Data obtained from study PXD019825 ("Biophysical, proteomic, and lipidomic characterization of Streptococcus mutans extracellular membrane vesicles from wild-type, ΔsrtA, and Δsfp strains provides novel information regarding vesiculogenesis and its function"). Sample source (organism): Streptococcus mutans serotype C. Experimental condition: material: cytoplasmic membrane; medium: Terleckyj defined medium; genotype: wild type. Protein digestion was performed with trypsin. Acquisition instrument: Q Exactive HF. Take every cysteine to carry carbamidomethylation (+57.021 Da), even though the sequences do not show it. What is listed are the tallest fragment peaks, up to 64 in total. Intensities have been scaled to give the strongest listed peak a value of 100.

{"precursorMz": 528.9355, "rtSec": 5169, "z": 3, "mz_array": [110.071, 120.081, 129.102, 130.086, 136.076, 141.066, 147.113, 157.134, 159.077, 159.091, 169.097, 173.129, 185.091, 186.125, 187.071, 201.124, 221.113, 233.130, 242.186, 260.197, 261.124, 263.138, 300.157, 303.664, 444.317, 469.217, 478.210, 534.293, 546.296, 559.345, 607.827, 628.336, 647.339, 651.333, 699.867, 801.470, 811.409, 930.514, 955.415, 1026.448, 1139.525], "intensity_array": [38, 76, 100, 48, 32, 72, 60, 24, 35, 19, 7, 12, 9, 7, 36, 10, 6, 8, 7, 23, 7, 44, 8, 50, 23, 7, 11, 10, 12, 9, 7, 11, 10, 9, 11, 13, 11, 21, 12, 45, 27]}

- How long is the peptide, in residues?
  The peptide has 14 residues.

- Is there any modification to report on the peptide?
  No reportable modification.

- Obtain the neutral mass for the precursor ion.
  From (m/z − 1.00728) × 3 we get 1583.785 Da.

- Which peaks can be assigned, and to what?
  147.11 [y1 +K] | 260.20 [y2 +L] | 444.32 [y4 +AL] | 559.35 [y5 +D] | 801.47 [y7 +EL] | 930.51 [y8 +E] | 534.29 [y9^2+ +H] | 607.83 [y10^2+ +F] | 651.33 [y11^2+ +S] | 699.87 [y12^2+ +P] | 187.07 [b2 +AD] | 1026.45 [b9] | 129.10 [y1-H2O] | 130.09 [y1-NH3] | 242.19 [y2-H2O] | 159.08 [a2] | 185.09 [int(PS)] | 300.16 [int(LDA)] | 469.22 [int(PSFH)] | 110.07 [immonium H] | 120.08 [immonium F]

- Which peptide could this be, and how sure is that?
  ADPSFHEELDALLK, very high, 99%

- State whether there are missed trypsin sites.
  No missed cleavages.